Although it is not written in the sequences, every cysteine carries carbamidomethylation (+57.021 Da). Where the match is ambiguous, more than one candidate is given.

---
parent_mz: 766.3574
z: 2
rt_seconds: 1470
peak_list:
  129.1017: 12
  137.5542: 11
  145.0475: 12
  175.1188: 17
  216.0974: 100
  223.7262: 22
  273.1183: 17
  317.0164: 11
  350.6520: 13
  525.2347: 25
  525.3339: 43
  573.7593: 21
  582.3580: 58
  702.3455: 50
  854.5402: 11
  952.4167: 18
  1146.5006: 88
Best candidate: NTGLPPPGSSTSTCR
Match probability: 0.90
Formula: C61H102N20O24S
Calculated mass: 1530.7097 Da
Mass error: -6.1 ppm
Matched intensity: 54%
Bonds covered: 6 of 14
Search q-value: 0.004
Protein: Chromobox protein homolog 8 (Cbx8, Q9QXV1)
Stretches of unproven order: N1-T2, P7-C14
Peaks accounted for: y1 175.12; y9 952.42; y10^2 525.23; y11 1146.50; y11^2 573.76; b2 216.10; b3 273.12

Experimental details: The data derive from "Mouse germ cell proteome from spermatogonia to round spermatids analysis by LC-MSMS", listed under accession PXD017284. The sample was taken from Mus musculus. Recorded for this sample: material: male germ cells; fraction: fraction 2. Digest: trypsin. The spectra come from Q Exactive HF, and fragmentation was by HCD.